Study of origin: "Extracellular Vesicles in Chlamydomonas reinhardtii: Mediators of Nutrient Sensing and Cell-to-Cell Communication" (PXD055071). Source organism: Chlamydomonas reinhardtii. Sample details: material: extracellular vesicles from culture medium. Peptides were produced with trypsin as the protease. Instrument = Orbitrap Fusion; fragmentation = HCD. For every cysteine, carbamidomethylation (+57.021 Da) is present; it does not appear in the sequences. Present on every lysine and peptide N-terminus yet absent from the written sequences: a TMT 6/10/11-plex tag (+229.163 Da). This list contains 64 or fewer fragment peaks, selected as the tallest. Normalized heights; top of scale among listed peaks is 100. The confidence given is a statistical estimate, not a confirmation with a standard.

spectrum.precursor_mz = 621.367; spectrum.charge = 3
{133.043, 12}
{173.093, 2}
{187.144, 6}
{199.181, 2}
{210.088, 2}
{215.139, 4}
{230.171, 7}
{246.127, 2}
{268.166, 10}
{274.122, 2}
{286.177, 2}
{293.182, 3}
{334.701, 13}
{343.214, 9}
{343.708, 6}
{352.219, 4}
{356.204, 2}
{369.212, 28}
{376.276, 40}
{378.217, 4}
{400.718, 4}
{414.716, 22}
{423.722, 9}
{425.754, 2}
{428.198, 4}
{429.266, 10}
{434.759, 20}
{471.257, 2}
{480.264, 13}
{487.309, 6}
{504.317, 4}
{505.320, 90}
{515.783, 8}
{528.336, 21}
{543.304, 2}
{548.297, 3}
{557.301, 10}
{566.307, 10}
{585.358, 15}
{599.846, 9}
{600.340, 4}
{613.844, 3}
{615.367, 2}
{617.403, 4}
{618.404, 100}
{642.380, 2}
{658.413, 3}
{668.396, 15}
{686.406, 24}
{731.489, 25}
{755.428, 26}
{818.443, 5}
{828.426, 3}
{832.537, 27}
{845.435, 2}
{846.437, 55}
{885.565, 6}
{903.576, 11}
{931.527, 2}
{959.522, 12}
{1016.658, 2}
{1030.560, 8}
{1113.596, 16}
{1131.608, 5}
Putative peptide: AGAVGTCLATLLEK
How sure: 99%
Could also be: none
Mods: only the fixed ones
Calculated mass: 1861.0749 Da
Explained intensity: 70%
Measured neutral mass: 1861.079 Da
Annotation: immonium C(cam) at 133.04; int AT at 173.09; int TL-CO at 187.14; int TL at 215.14; intact tag at 230.17; int CL-CO at 246.13; int LAT-H2O at 268.17; int CL at 274.12; int LAT at 286.18; y_1 at 376.28; b_3 at 429.27; y_2-H2O at 487.31; y_2 at 505.32; b_4 at 528.34; b_5 at 585.36; parent-H2O+++ at 615.37; y_3 at 618.40; a_6 at 658.41; b_6-H2O at 668.40; b_6 at 686.41; y_4 at 731.49; a_7 at 818.44; b_7-H2O at 828.43; y_5 at 832.54; b_7 at 846.44; y_6-H2O at 885.57; y_6 at 903.58; a_8 at 931.53; b_8 at 959.52; y_7 at 1016.66; b_9 at 1030.56; b_10-H2O at 1113.60; b_10 at 1131.61